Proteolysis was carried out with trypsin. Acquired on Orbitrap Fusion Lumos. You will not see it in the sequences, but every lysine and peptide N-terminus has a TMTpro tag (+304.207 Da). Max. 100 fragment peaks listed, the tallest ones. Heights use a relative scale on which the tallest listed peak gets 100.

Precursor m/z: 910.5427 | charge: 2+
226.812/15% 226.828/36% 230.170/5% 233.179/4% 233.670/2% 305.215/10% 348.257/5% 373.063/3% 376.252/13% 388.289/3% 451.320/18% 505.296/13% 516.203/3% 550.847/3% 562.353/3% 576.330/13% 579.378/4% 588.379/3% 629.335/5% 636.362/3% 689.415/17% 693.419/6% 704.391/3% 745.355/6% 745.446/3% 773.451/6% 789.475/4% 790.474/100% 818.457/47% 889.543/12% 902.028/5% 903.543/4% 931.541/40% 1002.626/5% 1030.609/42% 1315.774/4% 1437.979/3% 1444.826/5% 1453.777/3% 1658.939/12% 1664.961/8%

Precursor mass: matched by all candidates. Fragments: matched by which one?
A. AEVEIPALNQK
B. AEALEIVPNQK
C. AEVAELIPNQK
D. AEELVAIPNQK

B = AEALEIVPNQK.

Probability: 99%
Peaks accounted for: 305.215: cleaved tag, 348.257: a1, 376.252: b1, 451.320: y1, 505.296: b2, 562.353: y2-NH3, 576.330: b3, 579.378: y2, 689.415: b4, 693.419: y3, 773.451: y4-NH3, 790.474: y4, 818.457: b5, 889.543: y5, 902.028: prec-NH3++, 903.543: a6, 931.541: b6, 1002.626: y6, 1030.609: b7, 1444.826: y10